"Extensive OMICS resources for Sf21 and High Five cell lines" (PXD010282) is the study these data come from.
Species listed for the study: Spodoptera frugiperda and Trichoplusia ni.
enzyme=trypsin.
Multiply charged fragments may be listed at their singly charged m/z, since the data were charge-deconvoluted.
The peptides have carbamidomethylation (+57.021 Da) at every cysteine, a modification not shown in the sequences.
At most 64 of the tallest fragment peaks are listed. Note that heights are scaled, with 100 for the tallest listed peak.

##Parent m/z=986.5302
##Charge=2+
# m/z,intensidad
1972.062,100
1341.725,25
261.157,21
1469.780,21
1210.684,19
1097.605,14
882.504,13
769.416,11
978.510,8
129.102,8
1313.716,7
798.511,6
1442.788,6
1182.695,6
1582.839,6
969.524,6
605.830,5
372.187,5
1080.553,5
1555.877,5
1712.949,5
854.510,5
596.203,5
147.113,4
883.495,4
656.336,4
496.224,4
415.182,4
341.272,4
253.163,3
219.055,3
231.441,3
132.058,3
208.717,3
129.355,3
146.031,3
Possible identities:
* LREQEIISQLMQLENK - 99%
Theoretical neutral mass: 1971.0459 Da | Explained intensity: 76% | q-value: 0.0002 | Measured neutral mass: 1971.046 Da
Peak labels: y1-H2O = 129.102; y1 = 147.113; b2-NH3 = 253.163; y2 = 261.157; y3-H2O = 372.187; b5 = 656.336; b6 = 769.416; a7 = 854.510; b7 = 882.504; b8 = 969.524; b9-NH3 = 1080.553; b9 = 1097.605; b10 = 1210.684; b11 = 1341.725; b12 = 1469.780; b13 = 1582.839; precursor = 1972.062